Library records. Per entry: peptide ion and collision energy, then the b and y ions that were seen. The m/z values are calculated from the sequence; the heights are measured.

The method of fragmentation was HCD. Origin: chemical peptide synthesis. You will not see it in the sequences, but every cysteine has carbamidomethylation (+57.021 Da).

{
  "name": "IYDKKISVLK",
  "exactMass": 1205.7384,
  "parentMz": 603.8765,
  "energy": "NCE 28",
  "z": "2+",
  "mz": [147.113, 260.197, 277.155, 359.265, 392.182, 408.289, 446.297, 465.803, 520.277, 530.824, 547.334, 559.381, 648.372, 687.476, 761.456, 815.571, 848.488, 930.598, 947.556, 1060.640, 1093.662],
  "ab": [36, 21, 21, 3, 12, 18, 15, 30, 3, 6, 100, 21, 9, 30, 12, 24, 3, 82, 30, 24, 24],
  "assignment": ["y1", "y2", "b2", "y3", "b3", "y7++", "y4", "y8++", "b4", "b9++", "y9++", "y5", "b5", "y6", "b6", "y7", "b7", "y8", "b8", "b9", "y9"]
}

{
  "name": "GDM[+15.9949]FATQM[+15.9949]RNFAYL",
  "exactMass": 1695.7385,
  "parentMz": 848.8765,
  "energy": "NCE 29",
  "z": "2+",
  "mz": [132.102, 295.165, 320.091, 366.202, 467.159, 513.271, 535.723, 538.197, 592.745, 639.244, 666.279, 701.798, 767.303, 783.415, 930.450, 1058.509, 1070.439, 1159.556, 1184.482, 1230.594, 1331.551, 1377.662, 1402.588],
  "ab": [4, 88, 100, 6, 15, 2, 2, 26, 25, 7, 51, 33, 4, 18, 22, 23, 7, 60, 12, 42, 16, 18, 47],
  "assignment": ["y1", "y2", "b3", "y3", "b4", "y4", "b9++", "b5", "b10++", "b6", "b11++", "b12++", "b7", "y6", "y7", "y8", "b9", "y9", "b10", "y10", "b11", "y11", "b12"]
}

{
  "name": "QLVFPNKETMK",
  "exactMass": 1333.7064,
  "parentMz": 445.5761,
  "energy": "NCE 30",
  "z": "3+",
  "mz": [147.113, 242.150, 278.153, 375.694, 379.201, 424.221, 497.755, 508.244, 547.289, 636.339, 750.381, 847.434, 994.503],
  "ab": [22, 2, 6, 2, 11, 100, 49, 16, 7, 17, 21, 36, 2],
  "assignment": ["y1", "b2", "y2", "y6++", "y3", "y7++", "y8++", "y4", "y9++", "y5", "y6", "y7", "y8"]
}

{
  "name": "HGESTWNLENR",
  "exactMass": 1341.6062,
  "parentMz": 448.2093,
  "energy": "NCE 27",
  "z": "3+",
  "mz": [175.119, 195.088, 266.148, 289.162, 324.130, 349.648, 406.670, 411.162, 418.204, 463.212, 512.210, 531.289, 645.331, 698.289, 812.332, 831.411],
  "ab": [15, 10, 7, 47, 19, 8, 2, 14, 79, 3, 70, 73, 100, 22, 25, 6],
  "assignment": ["y1", "b2", "y4++", "y2", "b3", "b6++", "b7++", "b4", "y3", "b8++", "b5", "y4", "y5", "b6", "b7", "y6"]
}

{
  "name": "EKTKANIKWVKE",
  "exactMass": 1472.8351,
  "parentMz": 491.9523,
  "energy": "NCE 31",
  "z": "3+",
  "mz": [148.060, 258.145, 276.155, 281.155, 336.687, 345.203, 359.193, 375.224, 401.745, 457.277, 458.766, 487.287, 494.285, 550.317, 558.325, 561.303, 599.851, 608.856, 663.898, 672.367, 672.904, 689.398, 785.452, 802.482, 913.547, 916.525, 987.562, 1099.626, 1198.694],
  "ab": [100, 6, 58, 2, 4, 10, 5, 15, 5, 5, 3, 2, 12, 11, 22, 51, 28, 87, 24, 5, 11, 23, 6, 3, 4, 3, 10, 1, 3],
  "assignment": ["y1", "b2", "y2", "y4++", "b6++", "y5++", "b3", "y3", "y6++", "b8++", "y7++", "b4", "y8++", "b9++", "b5", "y4", "b10++", "y10++", "b11++", "b6", "y11++", "y5", "b7", "y6", "b8", "y7", "y8", "b9", "b10"]
}

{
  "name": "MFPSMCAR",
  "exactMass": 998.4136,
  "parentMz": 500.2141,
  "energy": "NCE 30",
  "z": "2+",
  "mz": [175.119, 279.116, 361.160, 406.187, 434.694, 537.227, 624.259, 721.312, 868.380],
  "ab": [9, 8, 84, 5, 4, 15, 39, 100, 4],
  "assignment": ["y1", "b2", "y6++", "y3", "y7++", "y4", "y5", "y6", "y7"]
}

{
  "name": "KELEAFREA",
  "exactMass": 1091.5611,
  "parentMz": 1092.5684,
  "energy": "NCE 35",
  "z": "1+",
  "mz": [258.145, 371.229, 375.199, 500.271, 522.267, 571.309, 593.304, 718.377, 722.347, 835.431, 874.478, 964.473, 1003.521],
  "ab": [9, 12, 18, 15, 22, 27, 97, 24, 7, 100, 43, 8, 22],
  "assignment": ["b2", "b3", "y3", "b4", "y4", "b5", "y5", "b6", "y6", "y7", "b7", "y8", "b8"]
}